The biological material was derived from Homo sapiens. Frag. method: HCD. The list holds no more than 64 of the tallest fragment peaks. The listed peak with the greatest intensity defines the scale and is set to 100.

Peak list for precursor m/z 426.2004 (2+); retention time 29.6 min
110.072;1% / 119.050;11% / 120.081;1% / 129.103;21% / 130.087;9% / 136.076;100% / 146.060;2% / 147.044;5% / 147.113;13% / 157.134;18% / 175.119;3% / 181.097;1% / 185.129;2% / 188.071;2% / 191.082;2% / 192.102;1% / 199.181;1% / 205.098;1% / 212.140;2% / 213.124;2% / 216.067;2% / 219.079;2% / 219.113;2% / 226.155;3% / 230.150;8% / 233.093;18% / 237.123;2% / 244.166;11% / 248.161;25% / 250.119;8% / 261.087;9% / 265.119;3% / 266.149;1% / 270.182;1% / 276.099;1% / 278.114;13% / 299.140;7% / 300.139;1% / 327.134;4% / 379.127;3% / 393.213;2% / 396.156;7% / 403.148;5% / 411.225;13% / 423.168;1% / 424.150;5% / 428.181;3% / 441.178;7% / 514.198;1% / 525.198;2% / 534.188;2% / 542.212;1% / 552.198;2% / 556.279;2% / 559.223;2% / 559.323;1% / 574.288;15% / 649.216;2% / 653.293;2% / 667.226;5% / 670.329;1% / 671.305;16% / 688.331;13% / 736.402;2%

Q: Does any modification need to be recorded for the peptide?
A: Negative.

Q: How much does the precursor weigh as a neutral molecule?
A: 850.386 Da, i.e. (m/z − 1.00728) × 2.

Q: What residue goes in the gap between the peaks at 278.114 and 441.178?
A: The interval measures 163.064 and matches tyrosine (Y), residue mass 163.063.

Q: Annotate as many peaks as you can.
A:
y1-H2O	129.103
y1-NH3	130.087
Imm-Y	136.076
y1	147.113
y2-H2O	230.150
internal-YT-CO	237.123
y2	248.161
a2	250.119
b2-NH3	261.087
internal-YT	265.119
b2	278.114
internal-YY-CO	299.140
internal-YY	327.134
y3-H2O	393.213
y3	411.225
b3-H2O	423.168
b3-NH3	424.150
internal-YYT	428.181
b3	441.178
y4-H2O	556.279
y4	574.288
y5-NH3	671.305
y5	688.331

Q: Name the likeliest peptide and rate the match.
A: YNYYTK
Posterior probability: 99%

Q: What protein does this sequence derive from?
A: DnaJ homolog subfamily C member 7 (DNAJC7, Q99615), residues 48 to 53.

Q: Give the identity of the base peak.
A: The signal at m/z 136.076 corresponds to Imm-Y, namely the immonium ion of tyrosine.